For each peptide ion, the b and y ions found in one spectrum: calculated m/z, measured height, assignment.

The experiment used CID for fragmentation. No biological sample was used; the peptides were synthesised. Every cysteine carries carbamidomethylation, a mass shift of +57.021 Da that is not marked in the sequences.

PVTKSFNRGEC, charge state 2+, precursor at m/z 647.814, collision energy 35
197.128/4 b2;298.176/16 b3;318.132/2 y5++;
365.113/2 y3;391.666/1 y6++;426.271/12 b4;
465.761/2 b8++;499.230/7 y8++;513.303/10 b5;
521.214/5 y4;549.753/98 y9++;558.793/71 b10++;
599.288/35 y10++;635.257/15 y5;660.372/3 b6;
774.414/2 b7;782.325/36 y6;869.357/100 y7;
930.516/4 b8;987.537/2 b9;997.452/22 y8;
1098.500/39 y9;1116.580/11 b10;1197.568/2 y10

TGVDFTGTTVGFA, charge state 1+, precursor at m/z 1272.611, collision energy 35
520.240/2 b5;621.288/4 b6;652.330/6 y7;
678.309/4 b7;753.378/11 y8;779.357/13 b8;
880.405/15 b9;900.446/11 y9;979.473/83 b10;
1015.473/4 y10;1036.495/19 b11;1183.563/100 b12

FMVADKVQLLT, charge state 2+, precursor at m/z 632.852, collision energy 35
233.150/8 y2;279.116/7 b2;346.234/1 y3;
378.185/4 b3;396.210/1 b7++;449.222/4 b4;
460.239/4 b8++;474.292/6 y4;493.798/3 y9++;
516.781/28 b9++;559.318/32 y10++;564.249/24 b5;
573.361/100 y5;692.344/3 b6;701.456/1 y6;
791.412/6 b7;816.483/6 y7;887.520/10 y8;
919.471/8 b8;986.588/12 y9;1032.555/21 b9;
1145.639/4 b10

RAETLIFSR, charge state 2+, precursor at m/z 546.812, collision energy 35
175.119/20 y1;228.146/11 b2;229.622/1 b4++;
261.655/2 y4++;262.151/7 y2;286.164/2 b5++;
357.188/39 b3;409.219/20 y3;433.243/1 y7++;
458.236/9 b4;459.756/3 b8++;522.303/15 y4;
571.320/24 b5;635.388/14 y5;684.404/100 b6;
736.435/58 y6;831.472/53 b7;865.478/30 y7;
918.504/47 b8;936.515/60 y8

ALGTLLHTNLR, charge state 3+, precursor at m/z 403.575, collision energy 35
185.128/10 b2;377.222/2 y6++;433.764/1 y7++;
484.288/2 y8++;512.799/100 y9++;569.366/3 b6

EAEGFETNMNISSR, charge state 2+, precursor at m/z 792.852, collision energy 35
262.151/21 y2;330.130/7 b3;349.183/83 y3;
387.151/7 b4;461.724/10 y8++;462.267/34 y4;
526.245/7 y9++;534.219/21 b5;576.310/66 y5;
599.780/7 y10++;628.290/14 y11++;663.262/21 b6;
692.812/45 y12++;707.350/45 y6;728.330/83 y13++;
764.310/66 b7;821.393/48 y7;878.353/7 b8;
922.441/90 y8;1009.393/10 b9;1051.484/100 y9;
1123.436/10 b10;1198.552/10 y10;1236.520/41 b11;
1255.574/28 y11;1323.552/10 b12;1410.584/7 b13

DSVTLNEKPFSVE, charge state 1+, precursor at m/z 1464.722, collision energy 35
481.229/2 y4;516.266/4 b5;578.282/19 y5;
630.309/4 b6;706.377/53 y6;759.352/49 b7;
835.420/15 y7;887.447/14 b8;949.463/32 y8;
984.500/8 b9;1062.547/14 y9;1131.568/17 b10;
1163.594/23 y10;1218.600/13 b11;1262.663/7 y11;
1317.668/74 b12;1349.695/100 y12

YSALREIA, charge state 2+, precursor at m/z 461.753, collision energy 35
203.139/4 y2;251.103/35 b2;296.166/4 b5++;
322.140/5 b3;336.706/4 y6++;360.687/7 b6++;
380.222/2 y7++;417.229/100 b7++;435.224/5 b4;
488.283/16 y4;591.325/5 b5;601.367/20 y5;
672.404/76 y6;720.367/20 b6;759.436/15 y7;
833.452/11 b7

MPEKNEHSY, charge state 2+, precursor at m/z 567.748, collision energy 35
182.081/4 y1;229.101/5 b2;269.113/19 y2;
358.143/14 b3;406.172/8 y3;433.695/23 b7++;
453.701/7 y7++;477.211/54 b8++;486.238/25 b4;
502.228/100 y8++;535.215/6 y4;600.281/1 b5;
649.258/12 y5;729.324/8 b6;777.353/18 y6;
866.383/30 b7;906.395/16 y7;1003.448/29 y8

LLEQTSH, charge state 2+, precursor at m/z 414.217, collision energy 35
156.077/1 y1;227.175/39 b2;243.109/4 y2;
301.132/3 y5++;344.156/6 y3;356.218/10 b3;
357.674/5 y6++;472.215/12 y4;484.277/2 b4;
585.324/3 b5;601.258/100 y5;714.342/7 y6

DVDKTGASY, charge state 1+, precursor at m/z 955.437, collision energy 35
269.113/1 y2;330.130/7 b3;340.150/3 y3;
397.172/1 y4;458.225/30 b4;498.219/10 y5;
559.272/62 b5;616.294/17 b6;626.314/53 y6;
687.331/94 b7;741.341/50 y7;774.363/100 b8;
840.410/39 y8

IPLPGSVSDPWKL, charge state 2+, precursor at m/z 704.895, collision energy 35
211.144/4 b2;260.197/6 y2;324.228/9 b3;
446.276/1 y3;543.329/100 y4;599.827/17 y11++;
639.348/3 b12++;648.353/26 y12++;658.356/2 y5;
664.403/3 b7;745.388/3 y6;751.435/1 b8;
844.456/2 y7;866.462/95 b9;931.488/2 y8;
963.515/2 b10;988.510/5 y9;1085.563/72 y10;
1149.594/31 b11;1198.647/10 y11;1295.699/2 y12

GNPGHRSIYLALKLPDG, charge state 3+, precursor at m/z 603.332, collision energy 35
288.119/20 y3;310.157/3 b6++;401.203/20 y4;
410.215/27 b8++;413.755/7 y8++;463.205/23 b5;
491.746/53 b9++;495.287/10 y9++;529.298/30 y5;
548.288/100 b10++;551.829/20 y10++;583.807/87 b11++;
595.345/7 y11++;619.306/7 b6;640.349/33 b12++;
642.382/53 y6;673.396/17 y12++;704.396/17 b13++;
706.338/13 b7;713.419/63 y7;741.925/23 y13++;
760.938/67 b14++;770.436/37 y14++;818.962/77 y15++;
819.422/87 b8;826.503/27 y8;866.978/7 b16++;
982.485/10 b9;989.567/13 y9